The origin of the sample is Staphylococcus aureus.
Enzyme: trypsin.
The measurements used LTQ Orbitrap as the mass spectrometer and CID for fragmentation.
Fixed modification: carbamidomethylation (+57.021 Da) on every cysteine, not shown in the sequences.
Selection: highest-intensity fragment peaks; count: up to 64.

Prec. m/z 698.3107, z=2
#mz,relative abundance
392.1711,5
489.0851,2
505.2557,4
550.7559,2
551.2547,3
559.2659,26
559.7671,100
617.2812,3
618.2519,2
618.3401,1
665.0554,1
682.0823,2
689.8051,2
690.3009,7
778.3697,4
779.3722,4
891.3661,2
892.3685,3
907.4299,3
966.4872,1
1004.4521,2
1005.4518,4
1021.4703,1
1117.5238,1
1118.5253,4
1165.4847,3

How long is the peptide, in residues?
It contains 11 residues.

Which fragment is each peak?
392.1711	y3 +CGR
505.2557	y4 +L
618.3401	y5 +I
778.3697	y6 +C
1117.5238	y9 +PNQ
559.2659	y9^2
618.2519	b5
891.3661	b7 +CI
1004.4521	b8 +L
550.7559	y9-NH3^2

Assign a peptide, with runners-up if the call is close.
#1 YDPNQCILCGR - 0.99

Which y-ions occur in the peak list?
y3, y4, y5, y6 and y9.

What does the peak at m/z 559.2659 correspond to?
The peak at m/z 559.2659 comes from y9^2, that is, the last 9 residues (PNQCILCGR), charge 2+.

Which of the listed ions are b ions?
b5, b7 and b8.

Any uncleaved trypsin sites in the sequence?
No site was missed.